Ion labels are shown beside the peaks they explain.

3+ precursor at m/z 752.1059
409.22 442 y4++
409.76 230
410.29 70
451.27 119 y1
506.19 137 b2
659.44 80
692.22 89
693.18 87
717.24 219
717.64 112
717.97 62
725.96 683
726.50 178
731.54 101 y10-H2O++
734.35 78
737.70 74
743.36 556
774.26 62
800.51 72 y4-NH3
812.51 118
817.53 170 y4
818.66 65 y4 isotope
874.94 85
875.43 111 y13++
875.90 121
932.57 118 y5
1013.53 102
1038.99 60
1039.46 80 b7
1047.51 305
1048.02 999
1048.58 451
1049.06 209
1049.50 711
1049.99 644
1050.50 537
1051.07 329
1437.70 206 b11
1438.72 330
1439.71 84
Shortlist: {"[TMTpro]-SNPATYTGLLDPIRK[TMTpro]": 0.90}
Monoisotopic mass: 2253.2978 Da
Precursor mass error: -0.9 ppm
Intensity explained: 17%
Order taken from the database: S1-N2, P3-T7, G8-L10, P12-R14

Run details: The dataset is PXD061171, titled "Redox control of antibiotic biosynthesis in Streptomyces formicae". Sample origin: Streptomyces formicae. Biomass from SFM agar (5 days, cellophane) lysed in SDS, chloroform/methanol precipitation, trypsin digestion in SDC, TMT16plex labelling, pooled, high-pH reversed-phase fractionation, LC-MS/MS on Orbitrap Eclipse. Recorded for this sample: material: whole-cell biomass; medium: SFM agar; time: 5 days growth. The peptides come from proteins digested with trypsin. The spectra come from Orbitrap Eclipse, and fragmentation was by CID. The fragment scans are low resolution (about ±0.5 m/z).